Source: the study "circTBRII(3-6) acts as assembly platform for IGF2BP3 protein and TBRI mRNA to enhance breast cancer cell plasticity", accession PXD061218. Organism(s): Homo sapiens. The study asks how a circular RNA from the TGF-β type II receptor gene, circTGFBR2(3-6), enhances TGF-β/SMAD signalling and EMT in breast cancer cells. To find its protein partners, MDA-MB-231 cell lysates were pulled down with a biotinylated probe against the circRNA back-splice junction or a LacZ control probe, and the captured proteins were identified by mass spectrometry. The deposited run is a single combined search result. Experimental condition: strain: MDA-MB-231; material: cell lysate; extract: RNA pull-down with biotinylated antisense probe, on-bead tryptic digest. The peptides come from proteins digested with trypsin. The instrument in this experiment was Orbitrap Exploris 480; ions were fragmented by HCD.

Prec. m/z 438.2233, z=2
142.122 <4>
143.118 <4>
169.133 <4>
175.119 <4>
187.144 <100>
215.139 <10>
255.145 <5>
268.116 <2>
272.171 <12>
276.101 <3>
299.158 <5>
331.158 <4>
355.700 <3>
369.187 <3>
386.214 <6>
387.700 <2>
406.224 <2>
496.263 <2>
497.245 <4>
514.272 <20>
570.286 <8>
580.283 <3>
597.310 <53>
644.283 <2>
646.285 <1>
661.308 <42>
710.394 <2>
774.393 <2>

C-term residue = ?
Residue: arginine (R).

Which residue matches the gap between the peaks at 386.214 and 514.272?
The step is 128.058; glutamine (Q) has residue mass 128.059 and matches it.

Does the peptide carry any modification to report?
Yes, as follows: oxidation on M3.

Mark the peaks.
175.119 = y1 +R, 272.171 = y2 +P, 386.214 = y3 +N, 514.272 = y4 +Q, 661.308 = y5 +M(+15.99), 331.158 = y5^2+, 774.393 = y6 +I, 387.700 = y6^2+, 215.139 = b2 +TI, 255.145 = y2-NH3, 369.187 = y3-NH3, 496.263 = y4-H2O, 497.245 = y4-NH3, 597.310 = y5-CH4SO, 644.283 = y5-NH3, 299.158 = y5-CH4SO^2+, 710.394 = y6-CH4SO, 355.700 = y6-CH4SO^2+, 187.144 = a2, 406.224 = parent-CH4SO^2+, 276.101 = int M(+15.99)Q

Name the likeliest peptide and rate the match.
{"TIM(+15.99)QNPR": "near certain"}